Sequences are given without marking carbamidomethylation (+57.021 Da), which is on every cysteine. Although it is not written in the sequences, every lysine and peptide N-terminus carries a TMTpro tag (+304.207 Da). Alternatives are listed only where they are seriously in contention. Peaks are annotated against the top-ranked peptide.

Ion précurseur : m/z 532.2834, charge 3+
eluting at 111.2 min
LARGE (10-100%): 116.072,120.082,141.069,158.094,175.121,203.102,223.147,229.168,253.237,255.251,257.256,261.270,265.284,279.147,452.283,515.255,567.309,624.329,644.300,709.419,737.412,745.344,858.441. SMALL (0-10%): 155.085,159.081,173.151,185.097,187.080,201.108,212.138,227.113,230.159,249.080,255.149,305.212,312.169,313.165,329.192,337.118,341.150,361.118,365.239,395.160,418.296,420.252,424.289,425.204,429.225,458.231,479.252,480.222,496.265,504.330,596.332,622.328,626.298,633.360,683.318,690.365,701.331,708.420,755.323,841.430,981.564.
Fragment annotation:
624.329: b(3)
567.309: b(2)
745.344: y(7)
158.094: y(1)-17
709.419: a(4)
515.255: y(5)
644.300: y(6)
120.082: imm F
175.121: y(1)
737.412: b(4)
858.441: y(8)
452.283: b(1)
329.192: y(3)
596.332: a(3)
312.169: y(3)-17
305.212: whole tag
424.289: a(1)
255.149: y(2)-17
458.231: y(4)
Best hit: FDGILTEGEGPR
Estimated probability: 99%
Modifications: only the fixed ones | Molecular formula: C64[13C]7H112N16[15N]2O23 | Calculated mass: 1593.8323 Da | Precursor error: -2.5 ppm | Measured neutral mass: 1593.828 Da | Order not shown by the fragments: G10-P11

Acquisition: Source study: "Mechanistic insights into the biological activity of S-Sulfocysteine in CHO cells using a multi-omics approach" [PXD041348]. The sample was prepared from Cricetulus griseus. The sample: run type: fraction series; strain: CHO-K1 GS; material: cells; extract: tryptic peptides, high pH reversed-phase fraction; fraction: fraction 2. The protein sample was treated with trypsin for digestion. Instrument for these spectra: timsTOF Pro.